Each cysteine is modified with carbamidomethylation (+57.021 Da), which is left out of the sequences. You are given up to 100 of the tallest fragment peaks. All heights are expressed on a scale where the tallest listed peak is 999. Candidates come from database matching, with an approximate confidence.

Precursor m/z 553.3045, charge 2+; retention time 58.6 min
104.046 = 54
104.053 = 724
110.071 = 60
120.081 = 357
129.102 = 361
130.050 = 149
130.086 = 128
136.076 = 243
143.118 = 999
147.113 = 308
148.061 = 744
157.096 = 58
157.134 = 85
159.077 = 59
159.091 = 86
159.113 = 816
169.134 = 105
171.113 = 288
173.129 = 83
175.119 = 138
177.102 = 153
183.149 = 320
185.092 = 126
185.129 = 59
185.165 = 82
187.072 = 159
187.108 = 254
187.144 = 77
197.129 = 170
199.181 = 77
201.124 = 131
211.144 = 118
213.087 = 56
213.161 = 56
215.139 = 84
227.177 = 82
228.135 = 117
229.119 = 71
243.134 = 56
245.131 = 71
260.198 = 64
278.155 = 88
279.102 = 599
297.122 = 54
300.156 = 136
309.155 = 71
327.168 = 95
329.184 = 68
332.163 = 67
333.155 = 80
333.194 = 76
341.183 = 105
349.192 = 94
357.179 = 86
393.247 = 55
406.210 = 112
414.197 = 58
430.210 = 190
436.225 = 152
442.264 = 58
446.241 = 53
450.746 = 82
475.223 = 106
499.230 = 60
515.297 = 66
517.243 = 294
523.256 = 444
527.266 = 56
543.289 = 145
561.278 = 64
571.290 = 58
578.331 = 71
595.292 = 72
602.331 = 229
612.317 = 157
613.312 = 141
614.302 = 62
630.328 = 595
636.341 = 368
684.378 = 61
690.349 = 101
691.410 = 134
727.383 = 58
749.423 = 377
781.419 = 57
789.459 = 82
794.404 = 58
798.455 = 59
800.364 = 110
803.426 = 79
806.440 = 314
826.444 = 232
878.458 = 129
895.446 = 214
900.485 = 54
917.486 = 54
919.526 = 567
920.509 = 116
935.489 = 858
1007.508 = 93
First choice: GIGELISSAMK
ID confidence: near certain, 99%
Theoretical neutral mass: 1104.5849 Da
Error: +8.6 ppm
Intensity explained: 34%
Bonds covered: 9 of 10
Interpreted peaks:
immonium M 104.053
y1-H2O 129.102
y1-NH3 130.086
a2 143.118
y1 147.113
b2 171.113
b3 228.135
y2 278.155
internal IGE 300.156
a4 329.184
y3-NH3 332.163
y3 349.192
b4 357.179
y4 436.225
y5 523.256
y6 636.341
y7 749.423
y8 878.458
y9-H2O 917.486
y9 935.489

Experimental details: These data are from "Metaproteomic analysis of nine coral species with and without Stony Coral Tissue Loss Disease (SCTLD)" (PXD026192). Recorded for this sample: organism: Colpophyllia natans; material: coral nubbin (tissue with skeleton). The peptides result from digestion with trypsin. The mass spectrometer was Orbitrap Fusion Lumos.